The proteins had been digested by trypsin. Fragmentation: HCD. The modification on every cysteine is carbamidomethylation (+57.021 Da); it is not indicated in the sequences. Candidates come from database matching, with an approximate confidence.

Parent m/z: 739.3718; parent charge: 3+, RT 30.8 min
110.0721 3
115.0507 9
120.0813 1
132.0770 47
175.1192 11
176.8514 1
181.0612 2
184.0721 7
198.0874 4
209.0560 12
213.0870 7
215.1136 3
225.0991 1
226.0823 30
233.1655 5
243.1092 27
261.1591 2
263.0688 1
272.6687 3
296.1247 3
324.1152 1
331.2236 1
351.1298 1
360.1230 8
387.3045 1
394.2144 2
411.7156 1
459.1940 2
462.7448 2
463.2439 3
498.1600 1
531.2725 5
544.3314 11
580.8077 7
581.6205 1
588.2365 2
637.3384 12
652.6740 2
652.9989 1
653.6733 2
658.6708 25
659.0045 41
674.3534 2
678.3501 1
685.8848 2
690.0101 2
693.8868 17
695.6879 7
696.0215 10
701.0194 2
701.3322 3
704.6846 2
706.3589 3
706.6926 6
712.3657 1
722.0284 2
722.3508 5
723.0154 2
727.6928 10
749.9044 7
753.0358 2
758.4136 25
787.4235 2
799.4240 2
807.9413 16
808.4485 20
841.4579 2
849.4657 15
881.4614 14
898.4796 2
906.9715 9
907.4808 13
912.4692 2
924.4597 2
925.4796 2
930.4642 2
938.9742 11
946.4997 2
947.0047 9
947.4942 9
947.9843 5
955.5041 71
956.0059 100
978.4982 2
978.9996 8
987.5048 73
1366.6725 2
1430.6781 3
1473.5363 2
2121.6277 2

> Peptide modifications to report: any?
Yes: oxidation on M5.

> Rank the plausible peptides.
NQPDM[Oxidation]VELLVHHGADVNRR
How sure: 99%

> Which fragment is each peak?
y17-64^2+ M+1 956.0059, y17^2+ 987.5048, y17-64^2+ 955.5041, y17^3+ M+1 659.0045, b2-17 226.0823, b2 243.1092, y17^3+ 658.6708, y13^2+ 758.4136, y14^2+ M+1 808.4485, y12^2+ 693.8868, y14^2+ 807.9413, y15-64^2+ 849.4657, y15^2+ 881.4614, y11^2+ 637.3384, y1 175.1192, y16^2+ 938.9742, y4 544.3314, y17-17^2+ 978.9996, int(PDM[Oxidation]) 360.1230, y13-17^2+ 749.9044, y10^2+ 580.8077, y9^2+ 531.2725, a2 215.1136, y4^2+ 272.6687, H immonium 110.0721, y8^2+ M+1 463.2439, y8^2+ 462.7448, y7^2+ 394.2144, y7 787.4235, y17-18^2+ 978.4982, y14-17^2+ 799.4240, int(PDM[Oxidation]VE) 588.2365, int(PDM[Oxidation]V) 459.1940, y16-17^2+ 930.4642, y8 924.4597, b2-18 225.0991, y2 331.2236